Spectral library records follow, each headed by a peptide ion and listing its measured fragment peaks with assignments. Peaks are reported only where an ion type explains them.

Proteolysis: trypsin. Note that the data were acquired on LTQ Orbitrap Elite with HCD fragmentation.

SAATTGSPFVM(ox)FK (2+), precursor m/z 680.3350
120.08 52 F immonium
129.10 74 y1-H2O
131.08 47 a2
159.08 90 b2
230.11 49 b3
343.17 58 int(TGSP)
441.22 39 y3
784.41 100 y6
864.47 45 y8-CH4SO
871.42 51 y7
928.46 94 y8
1029.52 96 y9
1130.56 55 y10
Est. probability: 0.99

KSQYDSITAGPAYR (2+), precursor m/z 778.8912
136.08 16 Y immonium
175.12 46 y1
563.29 43 y5
622.28 19 b5
634.33 42 y6
662.33 15 y12-H2O(2+)
735.39 100 y7
769.88 70 precursor-H2O(2+)
848.46 27 y8
935.50 66 y9
1050.53 88 y10
1213.58 78 y11
1341.65 23 y12
1428.68 78 y13
Est. probability: 0.99